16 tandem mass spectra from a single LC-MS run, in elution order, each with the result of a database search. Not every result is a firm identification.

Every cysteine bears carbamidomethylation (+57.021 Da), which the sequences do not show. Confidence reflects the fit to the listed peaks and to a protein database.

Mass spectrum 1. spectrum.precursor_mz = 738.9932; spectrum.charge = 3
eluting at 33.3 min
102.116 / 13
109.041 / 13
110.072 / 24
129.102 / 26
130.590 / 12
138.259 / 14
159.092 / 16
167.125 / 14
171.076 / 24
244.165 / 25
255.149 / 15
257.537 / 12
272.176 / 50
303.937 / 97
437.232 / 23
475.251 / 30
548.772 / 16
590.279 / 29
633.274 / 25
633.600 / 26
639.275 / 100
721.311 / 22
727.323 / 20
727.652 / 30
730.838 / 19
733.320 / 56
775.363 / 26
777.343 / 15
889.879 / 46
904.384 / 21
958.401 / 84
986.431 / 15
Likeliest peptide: WLHSGRGDDASEEGQN[+0.9840]GSSPK
Confidence: probable
Monoisotopic mass: 2213.9574 Da | Precursor mass error: +0.2 ppm | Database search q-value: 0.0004 | Organism: Mus musculus | Precursor neutral mass: 2213.958 Da
Assignments: y19+++ (639.28) | y19++ (958.40) | precursor-NH3+++ (733.32) | a2 (272.18) | y18++ (889.88) | y5 (475.25) | y6 (590.28) | y8 (775.36) | y1-H2O (129.10) | y2 (244.17) | immonium H (110.07) | b3 (437.23) | y9 (904.38) | immonium W (159.09)

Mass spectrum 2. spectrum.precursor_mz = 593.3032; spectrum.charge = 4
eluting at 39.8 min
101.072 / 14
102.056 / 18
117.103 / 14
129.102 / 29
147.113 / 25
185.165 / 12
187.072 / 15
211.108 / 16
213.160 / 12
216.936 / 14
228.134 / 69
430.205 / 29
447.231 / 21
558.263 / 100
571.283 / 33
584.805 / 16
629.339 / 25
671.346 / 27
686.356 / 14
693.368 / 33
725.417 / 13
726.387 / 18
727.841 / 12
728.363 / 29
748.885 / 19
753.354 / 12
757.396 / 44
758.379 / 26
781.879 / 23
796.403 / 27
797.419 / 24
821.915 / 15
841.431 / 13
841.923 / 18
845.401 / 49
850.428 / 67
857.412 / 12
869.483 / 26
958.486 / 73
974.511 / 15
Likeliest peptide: RASDQLGEQQGRPFSSTHAAVK
Confidence: probable
Monoisotopic mass: 2369.1836 Da | Precursor mass error: +0.0 ppm | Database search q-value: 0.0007 | Organism: Mus musculus | Precursor neutral mass: 2369.184 Da
Assignments: b5 (558.26) | y16++ (850.43) | y14++ (757.40) | y13++ (693.37) | y1-H2O (129.10) | b7 (728.36) | b4 (430.21) | b6 (671.35) | y1 (147.11) | y12++ (629.34) | y14-NH3++ (748.89) | y16-NH3++ (841.92) | immonium E (102.06) | y15++ (821.92) | internal-GE (187.07) | immonium Q (101.07) | y16-H2O++ (841.43) | b8 (857.41)

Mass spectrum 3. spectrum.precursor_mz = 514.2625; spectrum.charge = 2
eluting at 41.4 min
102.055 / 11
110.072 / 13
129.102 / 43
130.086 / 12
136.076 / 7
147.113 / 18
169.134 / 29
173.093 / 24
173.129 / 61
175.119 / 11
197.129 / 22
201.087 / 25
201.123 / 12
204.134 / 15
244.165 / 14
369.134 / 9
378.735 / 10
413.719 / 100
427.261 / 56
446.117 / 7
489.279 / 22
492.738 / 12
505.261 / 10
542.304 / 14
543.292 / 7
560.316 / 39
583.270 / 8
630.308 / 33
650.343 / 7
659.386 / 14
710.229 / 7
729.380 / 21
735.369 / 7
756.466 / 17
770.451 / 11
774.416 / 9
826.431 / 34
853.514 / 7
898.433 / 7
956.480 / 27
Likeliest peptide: AEAD[-18.0106]VASLNR
Confidence: possible
Next best: AE[-18.0106]ADVASLNR (unlikely)
The doubt is over which residue is modified.
Precursor neutral mass: 1026.510 Da
Assignments, taking the likeliest candidate: y5 (560.32) | y9 (956.48) | b2 (201.09) | a2 (173.09) | y4 (489.28) | y5-H2O (542.30) | y6 (659.39) | y1 (175.12) | immonium E (102.06) | precursor-H2O++ (505.26) | y5-NH3 (543.29)

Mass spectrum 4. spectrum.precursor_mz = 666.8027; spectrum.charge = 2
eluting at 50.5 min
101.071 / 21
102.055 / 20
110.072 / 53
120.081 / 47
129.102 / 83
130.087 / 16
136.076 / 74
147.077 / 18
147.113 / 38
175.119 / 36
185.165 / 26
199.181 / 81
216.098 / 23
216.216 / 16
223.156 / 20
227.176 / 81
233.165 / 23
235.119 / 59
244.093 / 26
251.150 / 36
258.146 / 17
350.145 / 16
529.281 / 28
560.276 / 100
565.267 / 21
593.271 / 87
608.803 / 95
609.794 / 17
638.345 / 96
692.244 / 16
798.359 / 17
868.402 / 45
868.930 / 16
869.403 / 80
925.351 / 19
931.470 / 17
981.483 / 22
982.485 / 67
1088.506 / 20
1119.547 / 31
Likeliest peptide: NENYEKFMEK as its M+1 isotope
Confidence: possible
Precursor neutral mass: 1331.591 Da (M+1 peak)
Assignments: y1-H2O (129.10) | immonium Y (136.08) | immonium F (120.08) | y1 (147.11) | b2 (244.09) | a2 (216.10) | immonium E (102.06) | y8 (1088.51) | y2-H2O (258.15) | y1-NH3 (130.09)

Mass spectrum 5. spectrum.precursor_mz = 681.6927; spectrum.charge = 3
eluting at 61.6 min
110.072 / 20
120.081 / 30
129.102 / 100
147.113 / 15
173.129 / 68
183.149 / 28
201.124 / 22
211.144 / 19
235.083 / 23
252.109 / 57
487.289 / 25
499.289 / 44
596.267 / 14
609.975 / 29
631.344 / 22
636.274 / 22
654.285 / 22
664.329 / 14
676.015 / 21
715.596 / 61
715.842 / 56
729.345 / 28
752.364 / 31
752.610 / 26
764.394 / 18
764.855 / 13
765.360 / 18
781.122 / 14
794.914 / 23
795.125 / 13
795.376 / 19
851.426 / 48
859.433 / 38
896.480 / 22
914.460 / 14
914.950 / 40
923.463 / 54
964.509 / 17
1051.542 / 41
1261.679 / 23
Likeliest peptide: NHDSSLKPLSISYNPATAK
Confidence: confident
Monoisotopic mass: 2042.0433 Da | Precursor mass error: +6.4 ppm | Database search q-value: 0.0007 | Organism: Mus musculus | Precursor neutral mass: 2042.056 Da
Assignments: y1-H2O (129.10) | b2 (252.11) | y8 (851.43) | y10 (1051.54) | y5 (487.29) | b2-NH3 (235.08) | y12 (1261.68) | y12++ (631.34) | y17++ (896.48) | y2-NH3 (201.12) | b6-H2O (636.27) | b6 (654.29) | precursor-NH3+++ (676.02) | immonium H (110.07) | b7-NH3 (765.36) | y7 (764.39) | y9 (964.51) | y1 (147.11)

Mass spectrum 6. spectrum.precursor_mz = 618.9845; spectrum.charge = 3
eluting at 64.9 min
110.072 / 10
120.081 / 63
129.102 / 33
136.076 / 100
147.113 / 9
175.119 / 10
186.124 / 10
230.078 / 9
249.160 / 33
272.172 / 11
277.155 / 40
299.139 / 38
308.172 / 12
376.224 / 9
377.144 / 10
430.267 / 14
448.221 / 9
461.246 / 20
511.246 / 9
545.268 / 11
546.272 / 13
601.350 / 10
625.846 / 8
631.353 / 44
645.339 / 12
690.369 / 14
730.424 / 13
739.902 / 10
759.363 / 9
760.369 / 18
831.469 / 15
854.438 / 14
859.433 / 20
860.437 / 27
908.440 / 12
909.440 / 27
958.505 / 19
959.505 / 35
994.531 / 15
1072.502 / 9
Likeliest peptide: FN[+0.9840]NVEAGKYTVGLGQTR
Confidence: possible
Next best: FNN[+0.9840]VEAGKYTVGLGQTR (unlikely)
The doubt is over which residue is modified.
Organism: Mus musculus | Precursor neutral mass: 1853.932 Da
Assignments, taking the likeliest candidate: immonium Y (136.08) | immonium F (120.08) | y6 (631.35) | y4 (461.25) | y9 (994.53) | y8 (831.47) | y13++ (690.37) | y16++ (854.44) | y7 (730.42) | b3 (377.14) | internal-GK (186.12) | y1 (175.12) | y14++ (739.90) | internal-N[+0.9840]N (230.08) | y12++ (625.85)

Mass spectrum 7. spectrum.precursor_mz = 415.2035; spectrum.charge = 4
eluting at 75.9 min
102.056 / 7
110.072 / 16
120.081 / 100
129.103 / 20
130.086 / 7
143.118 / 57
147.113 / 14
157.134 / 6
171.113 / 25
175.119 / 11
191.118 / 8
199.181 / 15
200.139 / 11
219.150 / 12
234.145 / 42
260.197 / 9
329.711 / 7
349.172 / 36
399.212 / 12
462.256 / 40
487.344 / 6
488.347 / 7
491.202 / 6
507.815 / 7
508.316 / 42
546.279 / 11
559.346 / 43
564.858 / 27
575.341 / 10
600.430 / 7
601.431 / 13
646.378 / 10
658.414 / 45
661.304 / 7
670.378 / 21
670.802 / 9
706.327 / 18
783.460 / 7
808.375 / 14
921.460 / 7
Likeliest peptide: VFAN[-17.0265]GQHLFDFSHR
Confidence: possible
Next best: VFANGQ[-17.0265]HLFDFSHR (unlikely)
The doubt is over which residue is modified.
Precursor neutral mass: 1656.785 Da
Assignments, taking the likeliest candidate: immonium F (120.08) | y12++ (706.33) | immonium H (110.07) | y6 (808.38) | a2 (219.15) | y3 (399.21) | y4 (546.28) | y1 (175.12) | y11++ (670.80) | y5 (661.30) | y7 (921.46)

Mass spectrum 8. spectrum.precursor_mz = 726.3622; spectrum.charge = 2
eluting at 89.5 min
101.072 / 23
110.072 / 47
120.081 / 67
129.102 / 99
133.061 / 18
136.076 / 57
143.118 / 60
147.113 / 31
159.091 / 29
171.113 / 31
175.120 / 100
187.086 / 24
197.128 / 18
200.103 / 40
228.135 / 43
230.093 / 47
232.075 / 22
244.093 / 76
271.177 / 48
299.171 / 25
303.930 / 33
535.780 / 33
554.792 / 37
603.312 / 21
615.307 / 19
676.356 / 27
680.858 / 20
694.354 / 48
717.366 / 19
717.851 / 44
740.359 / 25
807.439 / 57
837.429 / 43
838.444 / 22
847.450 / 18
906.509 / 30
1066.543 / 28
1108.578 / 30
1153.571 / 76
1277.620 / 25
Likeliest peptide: CALNRPAFFAER
Confidence: likely
Precursor neutral mass: 1450.710 Da
Assignments: y1 (175.12) | immonium F (120.08) | b6-H2O (694.35) | precursor-NH3++ (717.85) | y7 (837.43) | b11 (1277.62) | internal-ALN (299.17) | b2 (232.08) | b5 (615.31) | precursor-H2O++ (717.37)

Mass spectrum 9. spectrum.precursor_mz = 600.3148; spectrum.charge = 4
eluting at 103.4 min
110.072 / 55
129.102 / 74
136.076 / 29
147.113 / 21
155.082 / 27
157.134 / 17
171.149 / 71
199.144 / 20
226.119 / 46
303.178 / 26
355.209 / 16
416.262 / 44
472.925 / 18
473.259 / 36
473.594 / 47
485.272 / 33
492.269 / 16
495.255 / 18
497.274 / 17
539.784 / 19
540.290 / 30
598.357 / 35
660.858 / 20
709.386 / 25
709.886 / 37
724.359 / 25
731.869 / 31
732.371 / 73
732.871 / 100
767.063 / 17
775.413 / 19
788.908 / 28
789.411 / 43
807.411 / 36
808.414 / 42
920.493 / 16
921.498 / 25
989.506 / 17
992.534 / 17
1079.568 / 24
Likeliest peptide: VVDN[+0.9840]LQHLYNLVHLDLSYNK
Confidence: possible
Next best: VVDNLQHLYN[+0.9840]LVHLDLSYNK (unlikely); VVDNLQ[+0.9840]HLYNLVHLDLSYNK (unlikely)
The doubt is over which residue is modified.
Precursor neutral mass: 2397.230 Da
Assignments, taking the likeliest candidate: y1-H2O (129.10) | a2 (171.15) | immonium H (110.07) | immonium Y (136.08) | y1 (147.11) | b2 (199.14) | y8++ (495.26) | y19+++ (767.06) | y8 (989.51) | b8 (920.49)

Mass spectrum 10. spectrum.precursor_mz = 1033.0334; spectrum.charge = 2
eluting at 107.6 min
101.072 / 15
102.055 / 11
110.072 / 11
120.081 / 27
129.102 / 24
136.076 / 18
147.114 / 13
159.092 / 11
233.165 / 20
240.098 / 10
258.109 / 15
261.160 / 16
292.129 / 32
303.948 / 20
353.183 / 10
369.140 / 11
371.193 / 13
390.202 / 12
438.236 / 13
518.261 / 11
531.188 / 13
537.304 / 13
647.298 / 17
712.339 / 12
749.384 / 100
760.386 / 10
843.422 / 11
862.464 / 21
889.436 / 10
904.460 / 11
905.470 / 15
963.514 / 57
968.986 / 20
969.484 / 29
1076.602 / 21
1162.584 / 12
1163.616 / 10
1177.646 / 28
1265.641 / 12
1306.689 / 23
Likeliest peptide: LEQEIATYRSLLEGQDAK as its M+1 isotope
Confidence: probable
Monoisotopic mass: 2063.0535 Da | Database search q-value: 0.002 | Organism: Mus musculus | Precursor neutral mass: 2064.052 Da (M+1 peak)
Assignments: y1-H2O (129.10) | immonium Y (136.08) | y6 (647.30) | immonium Q (101.07) | b3 (371.19) | y1 (147.11) | y5 (518.26) | immonium E (102.06) | b3-H2O (353.18) | y7 (760.39)

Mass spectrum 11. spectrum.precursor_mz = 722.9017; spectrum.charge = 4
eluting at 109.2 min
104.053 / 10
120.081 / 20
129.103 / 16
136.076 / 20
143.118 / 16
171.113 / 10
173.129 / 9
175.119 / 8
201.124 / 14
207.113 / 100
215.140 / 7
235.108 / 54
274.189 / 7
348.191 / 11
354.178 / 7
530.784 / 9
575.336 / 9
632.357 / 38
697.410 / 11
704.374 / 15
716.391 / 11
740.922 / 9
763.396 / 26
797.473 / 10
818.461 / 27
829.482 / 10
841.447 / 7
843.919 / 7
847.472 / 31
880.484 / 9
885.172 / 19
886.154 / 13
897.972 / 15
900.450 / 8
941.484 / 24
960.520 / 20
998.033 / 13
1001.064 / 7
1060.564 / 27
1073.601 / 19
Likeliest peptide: SFLSPNQILKLEIKTDPSIMGGMIVR as its M+1 isotope
Confidence: probable
Monoisotopic mass: 2886.5711 Da | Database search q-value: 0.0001 | Organism: Mus musculus | Precursor neutral mass: 2887.578 Da (M+1 peak)
Assignments: a2 (207.11) | b2 (235.11) | y6 (632.36) | y23+++ (847.47) | y22+++ (818.46) | y10 (1060.56) | y7 (763.40) | immonium F (120.08) | y24+++ (885.17) | internal-LS (201.12) | b18-NH3++ (998.03) | b3 (348.19) | immonium M (104.05) | b14-H2O++ (797.47) | internal-LS-CO (173.13) | y16++ (880.48) | y10++ (530.78) | y5 (575.34) | y1 (175.12) | y18++ (1001.06) | y2 (274.19)

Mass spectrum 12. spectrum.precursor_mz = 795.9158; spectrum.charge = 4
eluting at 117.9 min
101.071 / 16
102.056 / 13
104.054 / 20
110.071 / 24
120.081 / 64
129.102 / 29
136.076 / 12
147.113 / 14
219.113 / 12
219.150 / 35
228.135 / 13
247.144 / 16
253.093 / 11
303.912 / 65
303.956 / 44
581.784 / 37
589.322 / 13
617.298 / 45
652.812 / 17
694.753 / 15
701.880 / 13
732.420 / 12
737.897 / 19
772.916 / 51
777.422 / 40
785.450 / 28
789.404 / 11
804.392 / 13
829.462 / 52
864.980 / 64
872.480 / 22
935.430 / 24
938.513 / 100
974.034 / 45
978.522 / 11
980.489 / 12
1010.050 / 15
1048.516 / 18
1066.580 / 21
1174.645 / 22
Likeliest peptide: VFQDKDAMLNAAFALAADISSKSPVAVQGSK as its M+1 isotope
Confidence: confident
Monoisotopic mass: 3178.6332 Da | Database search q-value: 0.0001 | Organism: Mus musculus | Precursor neutral mass: 3179.634 Da (M+1 peak)
Assignments: y19++ (938.51) | y18++ (864.98) | immonium F (120.08) | y17++ (829.46) | y16++ (772.92) | b11++ (617.30) | y20++ (974.03) | b10++ (581.78) | a2 (219.15) | y1-H2O (129.10) | y8 (785.45) | b8 (935.43) | y9 (872.48) | y12 (1174.65) | y22++ (1066.58) | immonium M (104.05) | b9 (1048.52) | b12++ (652.81) | immonium Q (101.07) | b2 (247.14) | y1 (147.11) | y6 (589.32) | b7 (804.39) | internal-LN (228.14) | y14++ (701.88) | internal-AF (219.11) | y29+++ (978.52)

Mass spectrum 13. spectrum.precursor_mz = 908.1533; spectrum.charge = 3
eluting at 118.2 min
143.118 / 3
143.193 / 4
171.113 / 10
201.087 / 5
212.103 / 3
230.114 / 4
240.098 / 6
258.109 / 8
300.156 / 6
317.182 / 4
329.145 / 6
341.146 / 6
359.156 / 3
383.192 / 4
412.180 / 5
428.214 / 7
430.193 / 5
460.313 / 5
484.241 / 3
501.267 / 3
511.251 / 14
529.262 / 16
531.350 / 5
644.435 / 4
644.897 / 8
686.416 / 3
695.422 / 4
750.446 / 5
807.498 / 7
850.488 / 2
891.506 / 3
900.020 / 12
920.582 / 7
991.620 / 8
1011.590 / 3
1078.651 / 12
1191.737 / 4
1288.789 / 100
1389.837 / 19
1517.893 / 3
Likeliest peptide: no confident match
Precursor neutral mass: 2721.438 Da

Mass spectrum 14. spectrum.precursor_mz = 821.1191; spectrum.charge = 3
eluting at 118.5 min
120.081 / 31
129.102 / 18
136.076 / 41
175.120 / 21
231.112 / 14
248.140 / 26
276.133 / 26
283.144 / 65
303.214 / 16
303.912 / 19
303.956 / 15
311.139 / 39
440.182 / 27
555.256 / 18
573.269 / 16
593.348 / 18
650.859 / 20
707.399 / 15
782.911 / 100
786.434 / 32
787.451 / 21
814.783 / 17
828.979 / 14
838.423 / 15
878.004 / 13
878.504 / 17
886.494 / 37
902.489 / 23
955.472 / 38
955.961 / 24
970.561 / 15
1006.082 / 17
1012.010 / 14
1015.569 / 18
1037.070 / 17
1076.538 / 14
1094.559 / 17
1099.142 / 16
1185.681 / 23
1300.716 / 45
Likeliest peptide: QFINSVSIGTIN[+0.9840]GLLDELLEKR as its M+1 isotope
Confidence: probable
Monoisotopic mass: 2459.3272 Da | Organism: Mus musculus | Precursor neutral mass: 2460.335 Da (M+1 peak)
Assignments: y11 (1300.72) | y16++ (886.49) | y14++ (786.43) | immonium F (120.08) | a2 (248.14) | b2 (276.13) | y7 (902.49) | y10 (1185.68) | y1 (175.12) | y11++ (650.86) | y10++ (593.35) | y8 (1015.57) | precursor-H2O+++ (814.78) | b5-NH3 (573.27) | y2 (303.21) | y12++ (707.40)

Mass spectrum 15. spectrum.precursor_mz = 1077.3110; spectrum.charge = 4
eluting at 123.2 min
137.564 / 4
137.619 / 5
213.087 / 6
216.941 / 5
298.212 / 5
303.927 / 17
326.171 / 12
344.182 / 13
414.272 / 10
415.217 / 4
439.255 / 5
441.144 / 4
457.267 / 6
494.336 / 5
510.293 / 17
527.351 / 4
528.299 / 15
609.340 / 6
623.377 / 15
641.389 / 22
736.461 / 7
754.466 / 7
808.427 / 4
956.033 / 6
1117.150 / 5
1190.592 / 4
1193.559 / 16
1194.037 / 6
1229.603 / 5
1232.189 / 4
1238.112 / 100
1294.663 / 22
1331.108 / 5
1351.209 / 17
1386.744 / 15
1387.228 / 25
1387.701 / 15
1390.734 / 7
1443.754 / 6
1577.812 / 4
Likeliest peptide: N[+0.9840]PHGYGPVSPSVSFVTESDNPLLVVRPPGGEPIWIPFAFK as its M+1 isotope
Confidence: possible
Next best: NPHGYGPVSPSVSFVTESDN[+0.9840]PLLVVRPPGGEPIWIPFAFK as its M+1 isotope (unlikely); NPHGYGPVSPSVSFVTESDNPLLVVRPPGGEPIWIPFAFK as its M+2 isotope (unlikely)
Either deamidation, or the instrument picked a heavier isotope.
Precursor neutral mass: 4305.215 Da (M+1 peak)
Assignments, taking the likeliest candidate: b12 (1193.56) | y5 (609.34) | b2 (213.09) | y20++ (1117.15)

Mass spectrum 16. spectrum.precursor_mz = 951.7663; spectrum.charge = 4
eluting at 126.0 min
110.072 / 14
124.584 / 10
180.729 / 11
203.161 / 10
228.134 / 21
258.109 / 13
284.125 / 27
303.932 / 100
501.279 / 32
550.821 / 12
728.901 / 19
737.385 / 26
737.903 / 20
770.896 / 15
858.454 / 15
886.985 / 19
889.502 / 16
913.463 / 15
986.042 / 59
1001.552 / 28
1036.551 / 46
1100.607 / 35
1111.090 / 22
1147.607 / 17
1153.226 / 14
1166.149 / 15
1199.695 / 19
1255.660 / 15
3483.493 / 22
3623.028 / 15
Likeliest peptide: QVIHPNQIAVVQEQFTPTPEKIQWAEELIAAFK as its M+1 isotope
Confidence: probable
Monoisotopic mass: 3802.0094 Da | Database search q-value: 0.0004 | Organism: Mus musculus | Precursor neutral mass: 3803.036 Da (M+1 peak)
Assignments: y17++ (986.04) | y18++ (1036.55) | b10 (1100.61) | b9++ (501.28) | b9 (1001.55) | b2 (228.13) | b11 (1199.70) | b13++ (728.90) | y15++ (886.99) | immonium H (110.07) | internal-QE (258.11) | b10++ (550.82)

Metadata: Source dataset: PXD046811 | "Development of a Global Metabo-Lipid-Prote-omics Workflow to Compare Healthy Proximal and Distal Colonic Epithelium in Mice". Origin (species): Mus musculus. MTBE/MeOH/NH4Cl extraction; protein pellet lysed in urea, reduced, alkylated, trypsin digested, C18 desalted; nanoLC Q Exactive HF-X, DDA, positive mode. Experimental condition: genotype: wild type; health: healthy. The digest was prepared with trypsin. Precursors were fragmented using HCD; instrument: Q Exactive HF-X.